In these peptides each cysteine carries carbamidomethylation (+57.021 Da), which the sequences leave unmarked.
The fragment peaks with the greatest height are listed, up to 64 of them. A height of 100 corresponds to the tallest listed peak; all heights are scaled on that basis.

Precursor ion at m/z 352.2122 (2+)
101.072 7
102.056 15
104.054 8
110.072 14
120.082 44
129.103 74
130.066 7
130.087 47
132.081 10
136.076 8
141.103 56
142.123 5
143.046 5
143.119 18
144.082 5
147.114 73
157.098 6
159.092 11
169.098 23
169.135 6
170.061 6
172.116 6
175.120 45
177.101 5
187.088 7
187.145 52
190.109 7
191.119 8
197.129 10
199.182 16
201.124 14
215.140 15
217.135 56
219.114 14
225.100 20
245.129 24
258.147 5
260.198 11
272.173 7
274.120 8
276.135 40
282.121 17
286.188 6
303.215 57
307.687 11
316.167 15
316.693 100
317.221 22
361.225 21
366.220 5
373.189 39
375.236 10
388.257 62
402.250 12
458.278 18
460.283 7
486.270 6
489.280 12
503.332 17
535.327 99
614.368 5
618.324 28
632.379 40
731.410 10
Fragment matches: y1 +K at 147.114, y2 +I at 260.198, y3 +G at 317.221, y4 +A at 388.257, y5 +F at 535.327, y6 +P at 632.379, y6²⁺ at 316.693, b2 +AP at 169.098, b3 +F at 316.167, y1-H2O at 129.103, y1-NH3 at 130.087, a2 at 141.103, internal-FA-CO at 191.119, internal-PF-CO at 217.135, internal-FA at 219.114, internal-PF at 245.129, internal-FAG at 276.135, internal-PFAG at 373.189, internal-PFAGI at 486.270, imm F at 120.082
Best match: APFAGIK
Probability: 99%
Could also be: none
Mods: none; Error: +4.8 ppm; Cleavages seen: 6 of 6; From protein: Aspartate aminotransferase (AAT21, Q59N40); Position in protein: 2-8; Order taken from the database: none

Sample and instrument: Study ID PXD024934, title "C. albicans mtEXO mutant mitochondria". Derived from Candida albicans. Sample details: material: isolated mitochondria; extract: FASP trypsin digest. Cleavage enzyme: trypsin. Instrument used: LTQ Orbitrap Elite. Fragmentation used: HCD.